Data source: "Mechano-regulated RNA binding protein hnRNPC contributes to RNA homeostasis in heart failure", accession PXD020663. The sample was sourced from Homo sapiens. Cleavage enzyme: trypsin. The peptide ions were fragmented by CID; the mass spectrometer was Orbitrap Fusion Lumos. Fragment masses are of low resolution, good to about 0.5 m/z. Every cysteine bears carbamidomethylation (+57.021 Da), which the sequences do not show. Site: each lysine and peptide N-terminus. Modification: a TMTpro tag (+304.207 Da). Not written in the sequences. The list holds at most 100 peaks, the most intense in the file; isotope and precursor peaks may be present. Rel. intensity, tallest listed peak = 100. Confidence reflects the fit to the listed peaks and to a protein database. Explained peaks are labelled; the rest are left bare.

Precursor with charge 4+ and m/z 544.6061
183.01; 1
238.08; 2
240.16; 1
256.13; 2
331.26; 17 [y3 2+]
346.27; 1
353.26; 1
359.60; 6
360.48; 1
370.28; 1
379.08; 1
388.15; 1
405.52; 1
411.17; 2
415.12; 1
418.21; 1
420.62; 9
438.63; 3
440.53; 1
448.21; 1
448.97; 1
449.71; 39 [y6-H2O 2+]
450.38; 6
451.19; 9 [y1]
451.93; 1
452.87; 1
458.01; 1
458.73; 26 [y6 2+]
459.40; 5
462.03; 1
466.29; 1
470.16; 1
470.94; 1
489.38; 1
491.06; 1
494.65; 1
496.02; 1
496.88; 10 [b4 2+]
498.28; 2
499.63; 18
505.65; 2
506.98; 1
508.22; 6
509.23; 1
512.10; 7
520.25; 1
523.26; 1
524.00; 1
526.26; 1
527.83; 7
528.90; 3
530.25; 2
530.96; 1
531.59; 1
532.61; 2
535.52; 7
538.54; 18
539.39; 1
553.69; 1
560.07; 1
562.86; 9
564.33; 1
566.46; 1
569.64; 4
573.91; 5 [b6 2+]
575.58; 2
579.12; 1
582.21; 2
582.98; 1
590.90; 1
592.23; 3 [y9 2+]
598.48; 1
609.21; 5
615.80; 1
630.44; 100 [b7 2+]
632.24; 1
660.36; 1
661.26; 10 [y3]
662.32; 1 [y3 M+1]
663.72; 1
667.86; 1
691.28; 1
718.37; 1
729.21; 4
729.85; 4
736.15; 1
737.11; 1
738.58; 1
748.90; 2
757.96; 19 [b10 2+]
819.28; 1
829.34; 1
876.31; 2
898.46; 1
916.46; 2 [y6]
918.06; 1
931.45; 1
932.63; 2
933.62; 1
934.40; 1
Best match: VVGKPGIPTGPIK (near certain, 99%)
PTMs: only the fixed ones; Share of listed intensity explained: 56%; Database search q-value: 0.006; Precursor neutral mass: 2174.395 Da; Stretches of unproven order: V1-K4, P5-G6, P8-G10, P11-I12